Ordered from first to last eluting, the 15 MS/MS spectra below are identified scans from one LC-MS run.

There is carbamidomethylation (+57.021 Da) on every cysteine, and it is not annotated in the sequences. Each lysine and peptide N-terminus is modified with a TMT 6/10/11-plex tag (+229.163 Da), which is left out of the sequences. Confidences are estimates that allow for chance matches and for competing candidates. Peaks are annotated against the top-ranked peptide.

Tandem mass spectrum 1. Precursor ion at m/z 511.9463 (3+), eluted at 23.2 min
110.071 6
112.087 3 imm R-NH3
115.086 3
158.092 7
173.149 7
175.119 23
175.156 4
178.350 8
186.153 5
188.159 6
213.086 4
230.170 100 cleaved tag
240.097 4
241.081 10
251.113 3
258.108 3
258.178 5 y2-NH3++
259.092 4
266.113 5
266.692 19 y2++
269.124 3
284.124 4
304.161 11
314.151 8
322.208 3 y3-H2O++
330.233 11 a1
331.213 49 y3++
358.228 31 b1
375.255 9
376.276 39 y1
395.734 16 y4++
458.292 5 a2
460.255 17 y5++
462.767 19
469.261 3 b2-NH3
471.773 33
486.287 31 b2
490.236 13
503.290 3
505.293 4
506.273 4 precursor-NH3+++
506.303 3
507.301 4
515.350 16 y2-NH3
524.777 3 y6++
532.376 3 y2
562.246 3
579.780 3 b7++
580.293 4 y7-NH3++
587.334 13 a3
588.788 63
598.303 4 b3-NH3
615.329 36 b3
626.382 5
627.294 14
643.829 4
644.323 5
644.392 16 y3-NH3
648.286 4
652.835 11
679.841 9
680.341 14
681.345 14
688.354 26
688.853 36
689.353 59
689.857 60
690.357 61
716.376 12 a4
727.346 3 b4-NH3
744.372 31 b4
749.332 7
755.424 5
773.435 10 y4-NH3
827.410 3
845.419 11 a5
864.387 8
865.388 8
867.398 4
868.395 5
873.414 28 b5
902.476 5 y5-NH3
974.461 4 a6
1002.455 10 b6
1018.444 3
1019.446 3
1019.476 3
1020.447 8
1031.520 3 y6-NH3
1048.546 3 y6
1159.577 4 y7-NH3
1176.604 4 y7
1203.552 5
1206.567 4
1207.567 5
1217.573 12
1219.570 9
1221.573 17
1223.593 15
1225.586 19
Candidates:
1) QQEEEERK: near certain, 99%

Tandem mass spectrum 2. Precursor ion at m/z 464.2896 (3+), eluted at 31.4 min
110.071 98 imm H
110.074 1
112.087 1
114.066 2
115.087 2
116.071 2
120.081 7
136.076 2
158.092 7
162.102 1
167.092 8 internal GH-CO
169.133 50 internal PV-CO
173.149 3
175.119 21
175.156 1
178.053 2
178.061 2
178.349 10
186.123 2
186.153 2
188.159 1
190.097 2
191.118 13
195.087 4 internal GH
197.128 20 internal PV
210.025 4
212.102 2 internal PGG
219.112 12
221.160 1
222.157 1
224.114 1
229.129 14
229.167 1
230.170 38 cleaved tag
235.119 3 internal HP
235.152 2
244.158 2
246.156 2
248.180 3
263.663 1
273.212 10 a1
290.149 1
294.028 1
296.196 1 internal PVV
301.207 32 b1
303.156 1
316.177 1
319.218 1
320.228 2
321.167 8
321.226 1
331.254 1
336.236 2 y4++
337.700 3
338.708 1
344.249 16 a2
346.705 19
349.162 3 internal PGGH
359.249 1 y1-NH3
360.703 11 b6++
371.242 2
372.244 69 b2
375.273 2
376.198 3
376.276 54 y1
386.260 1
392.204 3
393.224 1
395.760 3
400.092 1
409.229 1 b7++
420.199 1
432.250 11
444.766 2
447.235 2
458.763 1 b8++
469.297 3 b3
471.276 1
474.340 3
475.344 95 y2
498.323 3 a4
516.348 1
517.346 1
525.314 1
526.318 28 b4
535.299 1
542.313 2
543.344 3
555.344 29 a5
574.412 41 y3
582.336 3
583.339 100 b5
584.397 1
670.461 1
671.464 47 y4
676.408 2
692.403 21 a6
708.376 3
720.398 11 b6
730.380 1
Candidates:
1) AAPGGHPVVK: near certain, 99%

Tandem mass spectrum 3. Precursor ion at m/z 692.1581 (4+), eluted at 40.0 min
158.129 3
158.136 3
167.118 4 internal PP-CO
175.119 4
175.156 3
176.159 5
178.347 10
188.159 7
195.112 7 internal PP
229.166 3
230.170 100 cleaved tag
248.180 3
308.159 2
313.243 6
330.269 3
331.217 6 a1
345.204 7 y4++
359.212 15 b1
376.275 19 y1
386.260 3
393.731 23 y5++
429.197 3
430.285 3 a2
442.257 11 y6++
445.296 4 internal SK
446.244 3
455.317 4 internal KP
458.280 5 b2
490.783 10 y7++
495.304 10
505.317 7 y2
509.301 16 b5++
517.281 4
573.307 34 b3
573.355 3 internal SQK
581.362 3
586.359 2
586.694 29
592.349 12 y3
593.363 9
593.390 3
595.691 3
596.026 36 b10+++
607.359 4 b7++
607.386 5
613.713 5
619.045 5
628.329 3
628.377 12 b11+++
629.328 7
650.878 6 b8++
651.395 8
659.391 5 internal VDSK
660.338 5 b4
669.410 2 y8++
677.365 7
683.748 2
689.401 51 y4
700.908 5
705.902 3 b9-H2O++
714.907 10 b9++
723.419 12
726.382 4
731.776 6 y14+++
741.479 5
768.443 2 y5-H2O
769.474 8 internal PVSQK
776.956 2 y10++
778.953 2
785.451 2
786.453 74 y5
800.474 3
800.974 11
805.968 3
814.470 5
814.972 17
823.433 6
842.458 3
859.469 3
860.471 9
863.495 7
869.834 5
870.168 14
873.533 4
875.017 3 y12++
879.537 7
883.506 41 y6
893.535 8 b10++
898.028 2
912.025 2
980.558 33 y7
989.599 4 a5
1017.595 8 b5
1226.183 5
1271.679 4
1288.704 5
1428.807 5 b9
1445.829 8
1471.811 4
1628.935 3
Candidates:
1) EVDSKPVSQKPPPPSEK: near certain, 99%

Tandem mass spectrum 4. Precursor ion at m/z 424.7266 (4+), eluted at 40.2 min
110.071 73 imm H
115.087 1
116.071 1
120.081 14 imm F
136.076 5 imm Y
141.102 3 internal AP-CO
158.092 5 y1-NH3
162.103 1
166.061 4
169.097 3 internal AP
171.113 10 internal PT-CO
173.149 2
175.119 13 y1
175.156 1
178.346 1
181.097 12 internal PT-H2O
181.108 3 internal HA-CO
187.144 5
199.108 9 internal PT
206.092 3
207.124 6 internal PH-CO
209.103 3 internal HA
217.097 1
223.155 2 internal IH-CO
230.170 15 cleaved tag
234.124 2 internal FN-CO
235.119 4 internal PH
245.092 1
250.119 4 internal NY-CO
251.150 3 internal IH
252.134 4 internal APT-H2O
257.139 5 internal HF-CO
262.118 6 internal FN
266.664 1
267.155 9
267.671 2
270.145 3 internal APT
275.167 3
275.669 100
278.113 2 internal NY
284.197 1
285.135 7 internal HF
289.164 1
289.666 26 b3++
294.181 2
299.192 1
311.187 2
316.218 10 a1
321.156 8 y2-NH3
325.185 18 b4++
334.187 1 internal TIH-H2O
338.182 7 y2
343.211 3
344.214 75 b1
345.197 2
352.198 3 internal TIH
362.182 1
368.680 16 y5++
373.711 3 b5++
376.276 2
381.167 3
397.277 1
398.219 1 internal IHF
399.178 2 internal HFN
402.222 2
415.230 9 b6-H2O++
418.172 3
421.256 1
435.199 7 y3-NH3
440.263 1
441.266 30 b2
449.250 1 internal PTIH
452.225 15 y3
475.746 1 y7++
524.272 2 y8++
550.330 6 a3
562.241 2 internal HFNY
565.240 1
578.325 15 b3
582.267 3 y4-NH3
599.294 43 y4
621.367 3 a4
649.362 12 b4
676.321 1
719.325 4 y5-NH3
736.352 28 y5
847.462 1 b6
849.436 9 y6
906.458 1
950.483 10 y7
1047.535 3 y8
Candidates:
1) NPHAPTIHFNYR: near certain, 99%

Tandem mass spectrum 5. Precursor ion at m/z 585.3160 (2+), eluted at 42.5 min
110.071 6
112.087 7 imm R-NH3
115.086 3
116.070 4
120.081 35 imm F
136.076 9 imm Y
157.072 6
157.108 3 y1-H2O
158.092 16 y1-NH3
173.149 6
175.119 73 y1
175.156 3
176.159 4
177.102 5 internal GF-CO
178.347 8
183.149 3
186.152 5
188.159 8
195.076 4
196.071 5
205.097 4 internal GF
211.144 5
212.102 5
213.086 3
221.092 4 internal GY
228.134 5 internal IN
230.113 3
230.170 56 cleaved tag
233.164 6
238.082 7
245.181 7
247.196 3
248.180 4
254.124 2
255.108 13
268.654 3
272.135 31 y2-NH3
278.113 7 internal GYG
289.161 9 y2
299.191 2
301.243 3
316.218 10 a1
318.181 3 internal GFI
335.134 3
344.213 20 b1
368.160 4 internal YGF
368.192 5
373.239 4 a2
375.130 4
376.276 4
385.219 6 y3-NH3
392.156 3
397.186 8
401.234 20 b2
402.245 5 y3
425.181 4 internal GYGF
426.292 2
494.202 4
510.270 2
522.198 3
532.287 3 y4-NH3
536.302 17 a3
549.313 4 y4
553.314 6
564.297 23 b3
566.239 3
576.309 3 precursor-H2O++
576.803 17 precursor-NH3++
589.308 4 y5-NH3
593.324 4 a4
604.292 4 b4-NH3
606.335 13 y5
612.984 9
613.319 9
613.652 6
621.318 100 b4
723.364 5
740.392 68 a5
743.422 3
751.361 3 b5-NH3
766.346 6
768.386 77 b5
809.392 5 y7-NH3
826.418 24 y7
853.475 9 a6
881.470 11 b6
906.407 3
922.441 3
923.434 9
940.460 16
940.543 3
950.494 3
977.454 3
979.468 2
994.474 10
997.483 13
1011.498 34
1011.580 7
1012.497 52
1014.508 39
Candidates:
1) NGYGFINR: near certain, 99%

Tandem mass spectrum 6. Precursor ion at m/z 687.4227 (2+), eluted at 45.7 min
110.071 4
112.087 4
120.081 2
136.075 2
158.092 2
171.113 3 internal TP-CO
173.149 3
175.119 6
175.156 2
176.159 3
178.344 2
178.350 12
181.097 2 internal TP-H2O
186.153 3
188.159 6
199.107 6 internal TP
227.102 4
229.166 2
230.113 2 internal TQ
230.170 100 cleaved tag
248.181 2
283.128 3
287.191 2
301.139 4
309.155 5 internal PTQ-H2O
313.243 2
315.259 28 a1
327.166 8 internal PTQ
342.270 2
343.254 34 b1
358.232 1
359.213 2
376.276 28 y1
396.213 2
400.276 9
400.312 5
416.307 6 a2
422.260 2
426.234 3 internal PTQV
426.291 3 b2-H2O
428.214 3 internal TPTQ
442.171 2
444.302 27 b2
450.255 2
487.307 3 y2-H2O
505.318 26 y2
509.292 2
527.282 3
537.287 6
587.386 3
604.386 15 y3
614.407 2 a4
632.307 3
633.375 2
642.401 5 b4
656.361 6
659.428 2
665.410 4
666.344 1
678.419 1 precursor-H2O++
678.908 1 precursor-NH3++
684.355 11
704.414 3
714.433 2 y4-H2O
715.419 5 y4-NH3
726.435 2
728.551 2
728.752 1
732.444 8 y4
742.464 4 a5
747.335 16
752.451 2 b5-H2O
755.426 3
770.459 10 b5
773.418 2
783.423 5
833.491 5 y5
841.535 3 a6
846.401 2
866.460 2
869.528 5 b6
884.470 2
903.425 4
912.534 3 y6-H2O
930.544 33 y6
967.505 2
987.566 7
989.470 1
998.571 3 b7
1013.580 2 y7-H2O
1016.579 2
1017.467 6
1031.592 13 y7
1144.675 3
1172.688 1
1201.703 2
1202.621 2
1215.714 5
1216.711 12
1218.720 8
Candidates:
1) ITPTQVEK: near certain, 99%

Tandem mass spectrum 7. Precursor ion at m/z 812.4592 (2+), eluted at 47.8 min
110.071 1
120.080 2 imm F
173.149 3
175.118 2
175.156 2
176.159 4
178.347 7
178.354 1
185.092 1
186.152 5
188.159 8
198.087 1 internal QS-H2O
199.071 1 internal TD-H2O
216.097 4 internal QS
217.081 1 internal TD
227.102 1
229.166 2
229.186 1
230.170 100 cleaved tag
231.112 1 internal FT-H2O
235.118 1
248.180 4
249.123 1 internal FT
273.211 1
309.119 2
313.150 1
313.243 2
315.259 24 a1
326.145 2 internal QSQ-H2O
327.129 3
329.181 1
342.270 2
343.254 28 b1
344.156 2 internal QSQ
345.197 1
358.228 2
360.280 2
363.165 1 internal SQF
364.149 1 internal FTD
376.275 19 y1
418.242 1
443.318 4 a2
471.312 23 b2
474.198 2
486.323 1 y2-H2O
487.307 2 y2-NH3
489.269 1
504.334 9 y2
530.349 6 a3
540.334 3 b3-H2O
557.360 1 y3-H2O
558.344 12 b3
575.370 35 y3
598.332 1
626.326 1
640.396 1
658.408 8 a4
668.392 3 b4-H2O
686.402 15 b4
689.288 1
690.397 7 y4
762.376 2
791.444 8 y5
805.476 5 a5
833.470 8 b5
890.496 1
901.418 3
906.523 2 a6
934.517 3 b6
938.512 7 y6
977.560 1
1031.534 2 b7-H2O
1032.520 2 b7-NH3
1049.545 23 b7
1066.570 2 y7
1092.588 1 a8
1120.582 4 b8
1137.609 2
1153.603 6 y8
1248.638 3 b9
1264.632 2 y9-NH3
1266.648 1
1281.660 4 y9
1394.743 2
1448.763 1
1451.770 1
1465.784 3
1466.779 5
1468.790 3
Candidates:
1) IQSQFTDAQK: near certain, 99%

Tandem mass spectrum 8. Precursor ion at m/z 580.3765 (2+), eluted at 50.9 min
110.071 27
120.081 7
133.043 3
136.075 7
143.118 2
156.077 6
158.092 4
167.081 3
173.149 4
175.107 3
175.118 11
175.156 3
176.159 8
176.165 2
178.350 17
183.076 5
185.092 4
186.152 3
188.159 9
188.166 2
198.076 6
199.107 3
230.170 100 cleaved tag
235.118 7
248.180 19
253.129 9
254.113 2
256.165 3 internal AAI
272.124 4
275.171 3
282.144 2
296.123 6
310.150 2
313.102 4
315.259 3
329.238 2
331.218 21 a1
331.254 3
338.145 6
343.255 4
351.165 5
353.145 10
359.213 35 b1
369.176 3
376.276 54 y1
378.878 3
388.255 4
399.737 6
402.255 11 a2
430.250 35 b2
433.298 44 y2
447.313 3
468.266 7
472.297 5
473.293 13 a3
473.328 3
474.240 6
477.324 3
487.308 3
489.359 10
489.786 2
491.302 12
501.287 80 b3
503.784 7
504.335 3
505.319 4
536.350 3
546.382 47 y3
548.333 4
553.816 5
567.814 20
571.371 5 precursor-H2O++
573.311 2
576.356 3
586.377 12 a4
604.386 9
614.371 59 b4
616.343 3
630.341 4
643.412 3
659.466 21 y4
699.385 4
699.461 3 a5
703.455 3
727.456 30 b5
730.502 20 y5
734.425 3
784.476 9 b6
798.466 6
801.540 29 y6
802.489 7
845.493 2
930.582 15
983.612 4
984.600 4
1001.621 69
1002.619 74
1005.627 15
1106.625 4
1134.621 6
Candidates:
1) EAAILGK: near certain, 99%

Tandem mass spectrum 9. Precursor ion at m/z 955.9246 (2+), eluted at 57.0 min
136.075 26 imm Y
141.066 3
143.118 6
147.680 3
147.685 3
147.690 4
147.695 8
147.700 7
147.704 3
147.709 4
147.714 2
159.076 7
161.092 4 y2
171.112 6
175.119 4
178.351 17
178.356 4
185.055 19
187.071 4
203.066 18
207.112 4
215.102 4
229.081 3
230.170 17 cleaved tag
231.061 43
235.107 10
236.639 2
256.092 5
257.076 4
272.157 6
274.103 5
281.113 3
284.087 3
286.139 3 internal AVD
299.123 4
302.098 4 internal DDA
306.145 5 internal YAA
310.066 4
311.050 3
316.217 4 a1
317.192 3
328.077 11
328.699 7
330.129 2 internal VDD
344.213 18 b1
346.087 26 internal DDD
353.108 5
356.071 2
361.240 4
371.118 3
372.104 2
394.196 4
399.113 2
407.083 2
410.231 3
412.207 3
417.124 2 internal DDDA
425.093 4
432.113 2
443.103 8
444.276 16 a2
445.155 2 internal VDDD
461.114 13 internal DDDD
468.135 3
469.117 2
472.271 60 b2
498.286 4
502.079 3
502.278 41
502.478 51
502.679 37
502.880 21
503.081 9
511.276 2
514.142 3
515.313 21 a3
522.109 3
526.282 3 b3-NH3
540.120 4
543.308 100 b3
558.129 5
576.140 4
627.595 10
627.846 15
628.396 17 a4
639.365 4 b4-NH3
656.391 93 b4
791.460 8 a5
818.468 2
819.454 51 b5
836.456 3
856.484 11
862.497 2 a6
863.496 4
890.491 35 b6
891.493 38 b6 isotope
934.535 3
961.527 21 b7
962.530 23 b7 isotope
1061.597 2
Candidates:
1) NQAIYAAVDDDDDDAA: near certain, 99%

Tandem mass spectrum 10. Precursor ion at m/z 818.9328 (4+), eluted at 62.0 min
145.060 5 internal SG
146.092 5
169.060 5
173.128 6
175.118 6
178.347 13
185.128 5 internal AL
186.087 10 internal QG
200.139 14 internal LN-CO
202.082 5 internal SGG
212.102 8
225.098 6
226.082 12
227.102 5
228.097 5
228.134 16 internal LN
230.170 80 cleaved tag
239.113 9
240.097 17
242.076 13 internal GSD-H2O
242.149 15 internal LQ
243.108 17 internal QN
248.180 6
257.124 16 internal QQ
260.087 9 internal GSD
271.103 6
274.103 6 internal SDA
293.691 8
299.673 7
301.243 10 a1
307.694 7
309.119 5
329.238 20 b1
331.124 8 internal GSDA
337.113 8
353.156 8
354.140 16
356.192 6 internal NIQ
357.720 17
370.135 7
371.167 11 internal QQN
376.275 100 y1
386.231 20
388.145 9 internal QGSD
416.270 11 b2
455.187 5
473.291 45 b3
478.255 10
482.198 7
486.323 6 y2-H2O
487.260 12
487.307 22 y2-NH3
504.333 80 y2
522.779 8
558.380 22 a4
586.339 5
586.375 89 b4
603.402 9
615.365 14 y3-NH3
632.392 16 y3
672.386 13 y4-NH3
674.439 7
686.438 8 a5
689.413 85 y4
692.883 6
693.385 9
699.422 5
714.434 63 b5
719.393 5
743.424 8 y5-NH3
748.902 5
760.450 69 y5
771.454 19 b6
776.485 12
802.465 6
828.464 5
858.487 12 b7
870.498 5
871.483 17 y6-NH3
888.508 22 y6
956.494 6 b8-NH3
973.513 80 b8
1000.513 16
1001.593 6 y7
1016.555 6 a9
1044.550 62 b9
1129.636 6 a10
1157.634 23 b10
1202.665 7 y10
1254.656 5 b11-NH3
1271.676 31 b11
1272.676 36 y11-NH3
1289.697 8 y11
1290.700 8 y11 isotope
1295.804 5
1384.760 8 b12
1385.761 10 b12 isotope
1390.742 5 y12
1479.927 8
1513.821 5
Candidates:
1) VSGLQGSDALNIQQNQTSGGSLQAGQQK: near certain, 99%
Apparently also in the isolation window: ELGGLEGDPSPEEDEGIQK, 3+, precursor 819.75. Ions: b4 586.34, y4 674.44, b5 699.42, b6 828.46, b8 1000.51

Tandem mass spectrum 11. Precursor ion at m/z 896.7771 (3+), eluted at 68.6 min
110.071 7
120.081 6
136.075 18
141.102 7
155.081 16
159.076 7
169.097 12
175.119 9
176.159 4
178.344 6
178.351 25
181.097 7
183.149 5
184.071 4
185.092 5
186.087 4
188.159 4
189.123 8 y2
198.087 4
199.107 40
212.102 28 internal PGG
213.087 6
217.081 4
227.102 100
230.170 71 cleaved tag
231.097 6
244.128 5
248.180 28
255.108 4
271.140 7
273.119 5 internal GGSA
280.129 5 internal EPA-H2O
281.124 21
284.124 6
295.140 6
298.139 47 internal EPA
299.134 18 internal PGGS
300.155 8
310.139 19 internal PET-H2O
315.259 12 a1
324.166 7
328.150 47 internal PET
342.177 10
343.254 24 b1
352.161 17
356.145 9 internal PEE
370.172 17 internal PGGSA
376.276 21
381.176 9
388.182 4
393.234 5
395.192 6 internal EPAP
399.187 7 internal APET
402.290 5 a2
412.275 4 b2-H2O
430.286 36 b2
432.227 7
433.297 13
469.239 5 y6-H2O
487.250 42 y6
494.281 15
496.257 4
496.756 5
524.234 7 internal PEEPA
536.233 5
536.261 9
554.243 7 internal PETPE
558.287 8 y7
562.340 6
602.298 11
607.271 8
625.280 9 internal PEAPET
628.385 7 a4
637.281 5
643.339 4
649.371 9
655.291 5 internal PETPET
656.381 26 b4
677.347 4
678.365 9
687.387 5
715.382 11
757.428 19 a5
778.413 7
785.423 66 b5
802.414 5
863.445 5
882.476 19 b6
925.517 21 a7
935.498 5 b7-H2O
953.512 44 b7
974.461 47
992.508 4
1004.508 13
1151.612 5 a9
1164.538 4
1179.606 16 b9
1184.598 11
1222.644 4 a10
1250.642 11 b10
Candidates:
1) LSPEEPAPEAPETPETPEAPGGSAV: very likely, 90%

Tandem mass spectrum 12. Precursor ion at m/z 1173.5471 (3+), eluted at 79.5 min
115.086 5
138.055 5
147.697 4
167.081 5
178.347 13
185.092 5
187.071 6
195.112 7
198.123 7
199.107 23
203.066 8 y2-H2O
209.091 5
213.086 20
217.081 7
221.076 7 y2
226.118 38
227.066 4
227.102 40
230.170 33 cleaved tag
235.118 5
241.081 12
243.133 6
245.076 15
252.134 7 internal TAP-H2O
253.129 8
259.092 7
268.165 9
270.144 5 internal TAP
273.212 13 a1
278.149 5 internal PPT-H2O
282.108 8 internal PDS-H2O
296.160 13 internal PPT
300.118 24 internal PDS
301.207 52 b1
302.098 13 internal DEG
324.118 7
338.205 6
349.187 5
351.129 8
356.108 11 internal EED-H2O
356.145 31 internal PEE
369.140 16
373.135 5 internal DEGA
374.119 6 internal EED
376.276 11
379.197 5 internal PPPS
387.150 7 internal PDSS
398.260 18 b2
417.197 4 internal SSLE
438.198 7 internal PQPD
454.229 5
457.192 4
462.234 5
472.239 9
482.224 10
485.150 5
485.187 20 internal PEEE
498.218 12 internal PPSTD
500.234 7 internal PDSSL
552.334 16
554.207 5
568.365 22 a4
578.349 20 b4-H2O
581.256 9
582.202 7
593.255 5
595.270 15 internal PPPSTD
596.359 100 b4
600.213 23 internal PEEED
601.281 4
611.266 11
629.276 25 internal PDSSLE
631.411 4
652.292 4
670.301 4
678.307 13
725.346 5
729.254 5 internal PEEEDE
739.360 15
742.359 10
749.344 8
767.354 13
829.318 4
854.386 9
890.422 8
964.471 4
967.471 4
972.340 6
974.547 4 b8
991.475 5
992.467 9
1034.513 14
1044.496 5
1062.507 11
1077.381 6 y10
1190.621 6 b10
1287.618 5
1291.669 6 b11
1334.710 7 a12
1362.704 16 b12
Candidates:
1) APPTPPPSTDTAPQPDSSLEILPEEEDEGADS: very likely, 90%

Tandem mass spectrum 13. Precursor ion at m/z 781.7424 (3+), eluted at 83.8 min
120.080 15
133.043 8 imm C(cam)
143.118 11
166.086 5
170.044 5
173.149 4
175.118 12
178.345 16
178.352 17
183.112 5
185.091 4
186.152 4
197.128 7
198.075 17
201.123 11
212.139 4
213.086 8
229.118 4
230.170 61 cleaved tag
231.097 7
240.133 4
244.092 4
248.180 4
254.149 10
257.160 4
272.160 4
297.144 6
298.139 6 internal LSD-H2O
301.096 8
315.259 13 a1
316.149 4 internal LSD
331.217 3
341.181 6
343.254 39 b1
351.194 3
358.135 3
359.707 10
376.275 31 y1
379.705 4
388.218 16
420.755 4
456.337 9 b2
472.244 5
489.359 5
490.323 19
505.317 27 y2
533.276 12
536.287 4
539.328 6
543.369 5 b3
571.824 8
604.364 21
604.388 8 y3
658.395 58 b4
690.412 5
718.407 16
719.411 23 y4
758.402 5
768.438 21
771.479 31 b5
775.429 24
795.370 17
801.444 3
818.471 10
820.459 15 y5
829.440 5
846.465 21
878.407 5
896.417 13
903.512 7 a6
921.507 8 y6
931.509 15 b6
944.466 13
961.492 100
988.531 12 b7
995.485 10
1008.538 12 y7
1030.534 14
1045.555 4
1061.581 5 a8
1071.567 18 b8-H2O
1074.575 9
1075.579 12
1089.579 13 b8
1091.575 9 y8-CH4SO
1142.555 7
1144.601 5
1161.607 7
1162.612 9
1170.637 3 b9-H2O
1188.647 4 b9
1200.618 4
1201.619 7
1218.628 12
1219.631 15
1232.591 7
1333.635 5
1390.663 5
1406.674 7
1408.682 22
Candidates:
1) LLSDLCGTVM[Oxidation]STTDVEK: near certain, 99%

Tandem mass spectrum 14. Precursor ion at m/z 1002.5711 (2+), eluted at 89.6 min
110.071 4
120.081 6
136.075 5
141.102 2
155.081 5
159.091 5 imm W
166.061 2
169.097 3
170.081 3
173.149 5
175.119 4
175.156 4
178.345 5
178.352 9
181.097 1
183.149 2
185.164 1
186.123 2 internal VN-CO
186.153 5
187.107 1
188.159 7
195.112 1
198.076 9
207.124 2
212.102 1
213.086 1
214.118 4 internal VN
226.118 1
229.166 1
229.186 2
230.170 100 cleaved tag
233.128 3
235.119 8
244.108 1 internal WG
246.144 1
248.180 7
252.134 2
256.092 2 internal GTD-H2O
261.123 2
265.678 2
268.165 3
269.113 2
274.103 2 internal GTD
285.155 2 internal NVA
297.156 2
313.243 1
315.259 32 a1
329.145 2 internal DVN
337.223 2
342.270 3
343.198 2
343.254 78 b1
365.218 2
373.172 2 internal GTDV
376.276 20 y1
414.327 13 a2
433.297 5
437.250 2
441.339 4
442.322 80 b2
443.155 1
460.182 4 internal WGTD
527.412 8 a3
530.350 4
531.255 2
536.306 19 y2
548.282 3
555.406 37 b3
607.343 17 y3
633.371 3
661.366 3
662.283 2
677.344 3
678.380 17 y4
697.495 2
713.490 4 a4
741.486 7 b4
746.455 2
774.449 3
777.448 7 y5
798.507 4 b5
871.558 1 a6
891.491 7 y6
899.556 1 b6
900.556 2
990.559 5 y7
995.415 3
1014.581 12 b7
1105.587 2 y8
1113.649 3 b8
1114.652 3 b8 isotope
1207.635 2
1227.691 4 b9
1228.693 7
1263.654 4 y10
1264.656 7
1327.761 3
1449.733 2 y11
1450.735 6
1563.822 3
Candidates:
1) LVIWGTDVNVAACK: near certain, 99%

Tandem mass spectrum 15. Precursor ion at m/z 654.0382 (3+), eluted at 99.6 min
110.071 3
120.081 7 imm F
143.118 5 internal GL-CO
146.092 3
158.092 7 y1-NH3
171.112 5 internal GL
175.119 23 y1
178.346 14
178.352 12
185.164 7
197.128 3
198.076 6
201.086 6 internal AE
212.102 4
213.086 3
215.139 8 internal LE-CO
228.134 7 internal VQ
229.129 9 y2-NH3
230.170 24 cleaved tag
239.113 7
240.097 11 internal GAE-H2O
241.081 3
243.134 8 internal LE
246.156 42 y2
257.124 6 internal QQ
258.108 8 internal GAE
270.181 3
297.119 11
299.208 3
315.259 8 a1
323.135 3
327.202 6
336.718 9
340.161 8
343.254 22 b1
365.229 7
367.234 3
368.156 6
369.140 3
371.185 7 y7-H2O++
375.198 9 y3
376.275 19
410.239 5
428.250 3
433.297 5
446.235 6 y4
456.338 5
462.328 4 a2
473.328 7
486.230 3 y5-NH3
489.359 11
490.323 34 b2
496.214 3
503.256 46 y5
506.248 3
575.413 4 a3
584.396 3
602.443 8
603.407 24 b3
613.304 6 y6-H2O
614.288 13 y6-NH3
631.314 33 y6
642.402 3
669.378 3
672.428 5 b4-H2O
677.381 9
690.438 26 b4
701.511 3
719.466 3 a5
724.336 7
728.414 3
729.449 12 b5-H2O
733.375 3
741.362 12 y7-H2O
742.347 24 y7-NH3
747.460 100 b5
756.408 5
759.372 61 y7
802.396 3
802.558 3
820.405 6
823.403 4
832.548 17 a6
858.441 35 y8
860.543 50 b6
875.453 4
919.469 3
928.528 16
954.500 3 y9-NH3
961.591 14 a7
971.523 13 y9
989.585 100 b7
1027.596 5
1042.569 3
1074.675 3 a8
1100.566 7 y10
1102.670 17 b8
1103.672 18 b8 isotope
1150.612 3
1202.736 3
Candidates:
1) LFLSGLELVQQGAEAR: near certain, 99%

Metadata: Species listed for the study: Homo sapiens and Mus musculus. The study profiles proteome, phosphoproteome and enriched kinome of estrogen receptor-positive breast cancer patient-derived xenograft tumors, including ESR1 fusion-driven models, to find kinase reprogramming that could be targeted. Tumors were compared in multiplexed TMT experiments with deep fractionation and by targeted kinobead assays. Sample details: material: patient-derived xenograft tumor; clinical group: ER-positive breast cancer; fraction: 04. Proteolysis: trypsin. The instrument in this experiment was LTQ Orbitrap; ions were fragmented by HCD.